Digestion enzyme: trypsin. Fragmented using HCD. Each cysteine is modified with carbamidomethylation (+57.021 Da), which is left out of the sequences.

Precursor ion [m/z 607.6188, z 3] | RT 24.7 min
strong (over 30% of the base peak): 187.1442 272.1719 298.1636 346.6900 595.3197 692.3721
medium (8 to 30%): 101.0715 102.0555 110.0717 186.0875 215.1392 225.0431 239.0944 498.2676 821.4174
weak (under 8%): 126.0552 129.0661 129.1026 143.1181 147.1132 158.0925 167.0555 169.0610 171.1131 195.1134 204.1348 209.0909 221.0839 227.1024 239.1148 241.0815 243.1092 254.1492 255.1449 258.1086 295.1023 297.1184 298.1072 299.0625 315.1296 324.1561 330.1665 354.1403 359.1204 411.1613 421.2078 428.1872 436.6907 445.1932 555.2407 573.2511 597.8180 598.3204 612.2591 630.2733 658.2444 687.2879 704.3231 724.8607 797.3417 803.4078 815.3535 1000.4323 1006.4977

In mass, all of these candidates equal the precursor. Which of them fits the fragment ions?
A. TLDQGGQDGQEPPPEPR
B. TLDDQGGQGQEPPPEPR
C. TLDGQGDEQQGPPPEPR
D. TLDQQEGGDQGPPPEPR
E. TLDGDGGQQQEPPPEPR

(B)

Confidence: confident, 99%
Marked peaks:
272.1719 y2 +PR
498.2676 y4 +PE
595.3197 y5 +P
298.1636 y5(2+)
692.3721 y6 +P
346.6900 y6(2+)
821.4174 y7 +E
1006.4977 y9 +GQ
215.1392 b2 +TL
330.1665 b3 +D
445.1932 b4 +D
573.2511 b5 +Q
630.2733 b6 +G
687.2879 b7 +G
815.3535 b8 +Q
1000.4323 b10 +GQ
158.0925 y1-NH3
255.1449 y2-NH3
803.4078 y7-H2O
555.2407 b5-H2O
612.2591 b6-H2O
797.3417 b8-H2O
187.1442 a2
186.0875 int QG
195.1134 int PP
209.0909 int EP-H2O
227.1024 int EP
243.1092 int QGG
258.1086 int QE
297.1184 int GQE-H2O
315.1296 int GQE
324.1561 int EPP
359.1204 int DDQ
421.2078 int EPPP
101.0715 immonium Q
102.0555 immonium E